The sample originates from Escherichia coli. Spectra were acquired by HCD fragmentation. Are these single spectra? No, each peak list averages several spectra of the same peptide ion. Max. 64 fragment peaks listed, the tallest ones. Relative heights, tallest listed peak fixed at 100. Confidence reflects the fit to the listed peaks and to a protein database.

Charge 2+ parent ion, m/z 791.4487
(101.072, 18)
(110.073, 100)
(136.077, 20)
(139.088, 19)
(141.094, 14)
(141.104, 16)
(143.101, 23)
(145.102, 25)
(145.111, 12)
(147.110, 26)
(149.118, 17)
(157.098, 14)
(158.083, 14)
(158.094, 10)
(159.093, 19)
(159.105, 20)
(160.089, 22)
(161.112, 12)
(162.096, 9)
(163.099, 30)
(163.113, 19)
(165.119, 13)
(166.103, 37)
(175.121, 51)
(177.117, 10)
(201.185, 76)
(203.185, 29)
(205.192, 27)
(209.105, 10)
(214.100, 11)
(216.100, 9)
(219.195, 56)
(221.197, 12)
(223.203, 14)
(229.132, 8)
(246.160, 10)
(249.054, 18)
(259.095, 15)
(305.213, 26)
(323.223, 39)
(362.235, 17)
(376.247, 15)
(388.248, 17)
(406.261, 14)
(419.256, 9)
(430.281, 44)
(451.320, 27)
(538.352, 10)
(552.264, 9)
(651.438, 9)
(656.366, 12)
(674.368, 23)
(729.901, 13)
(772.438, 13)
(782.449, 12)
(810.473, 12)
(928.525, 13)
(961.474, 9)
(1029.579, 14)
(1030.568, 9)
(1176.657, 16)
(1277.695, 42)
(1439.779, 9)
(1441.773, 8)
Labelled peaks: 175.121 (y1 +R), 246.160 (y2 +A), 430.281 (y4 +AI), 772.438 (y8), 928.525 (y10 +GV), 1029.579 (y11 +T), 1176.657 (y12 +F), 406.261 (b1 +(itraq8)-T), 810.473 (b5), 158.094 (y1-NH3), 229.132 (y2-NH3), 782.449 (precursor-H2O^2), 305.213 (intact tag), 1030.568 (y11 iso1)
Sequence: (itraq8)-TFTGVLGGDAIAR - very high, 99%
Calculated mass: 1580.8829 Da | Matched intensity: 19% | Bond coverage: 7 of 12 | From protein: Beta-lactamase (ampC, P00811) | Residues: 84-96 | Order taken from the database: G4-V5, L6-D9, A10-I11